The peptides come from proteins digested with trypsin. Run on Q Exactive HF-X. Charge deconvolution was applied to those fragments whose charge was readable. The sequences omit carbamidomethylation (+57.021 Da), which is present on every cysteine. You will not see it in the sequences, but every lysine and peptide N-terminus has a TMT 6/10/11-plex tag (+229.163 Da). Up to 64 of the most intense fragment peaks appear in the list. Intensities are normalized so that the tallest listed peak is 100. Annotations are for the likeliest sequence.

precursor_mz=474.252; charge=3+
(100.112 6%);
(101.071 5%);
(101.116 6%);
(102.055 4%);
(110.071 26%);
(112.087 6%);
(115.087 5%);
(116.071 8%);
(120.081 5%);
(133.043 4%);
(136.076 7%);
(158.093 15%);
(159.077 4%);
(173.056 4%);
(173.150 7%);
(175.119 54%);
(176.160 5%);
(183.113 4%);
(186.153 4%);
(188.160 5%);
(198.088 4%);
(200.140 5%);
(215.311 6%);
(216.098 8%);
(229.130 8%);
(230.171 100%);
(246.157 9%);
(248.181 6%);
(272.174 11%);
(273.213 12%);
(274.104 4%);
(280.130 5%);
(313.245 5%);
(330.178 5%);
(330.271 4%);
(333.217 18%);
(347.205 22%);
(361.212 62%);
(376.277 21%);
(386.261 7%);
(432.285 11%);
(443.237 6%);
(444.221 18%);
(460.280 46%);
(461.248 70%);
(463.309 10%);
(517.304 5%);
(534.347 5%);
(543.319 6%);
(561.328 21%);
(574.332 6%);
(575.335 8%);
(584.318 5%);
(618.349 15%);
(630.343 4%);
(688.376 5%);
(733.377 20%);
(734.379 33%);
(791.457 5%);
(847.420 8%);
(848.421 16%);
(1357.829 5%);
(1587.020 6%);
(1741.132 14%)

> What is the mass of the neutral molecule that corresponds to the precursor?
1419.734 Da, found by subtracting 1.00728 from the m/z and multiplying the difference by 3.

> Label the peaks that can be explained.
175.119 = y(1); 246.157 = y(2); 347.205 = y(3); 461.248 = y(4); 574.332 = y(5); 688.376 = y(6); 361.212 = b(1); 460.280 = b(2); 561.328 = b(3); 618.349 = b(4); 733.377 = b(5); 847.420 = b(6); 158.093 = y(1)-NH3; 229.130 = y(2)-NH3; 330.178 = y(3)-NH3; 443.237 = y(4)-H2O; 444.221 = y(4)-NH3; 543.319 = b(3)-H2O; 333.217 = a(1); 432.285 = a(2); 159.077 = internal TG; 173.056 = internal GD; 198.088 = internal NT-H2O; 216.098 = internal NT; 274.104 = internal TGD; 112.087 = imm. R-NH3; 230.171 = cleaved tag

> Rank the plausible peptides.
MVTGDNINTAR [99%]

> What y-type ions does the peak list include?
y1, y2, y3, y4, y5 and y6.

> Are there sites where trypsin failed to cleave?
Zero missed sites.

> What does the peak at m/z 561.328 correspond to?
m/z 561.328 is due to b(3), that is, the first 3 residues (MVT), charge 1+.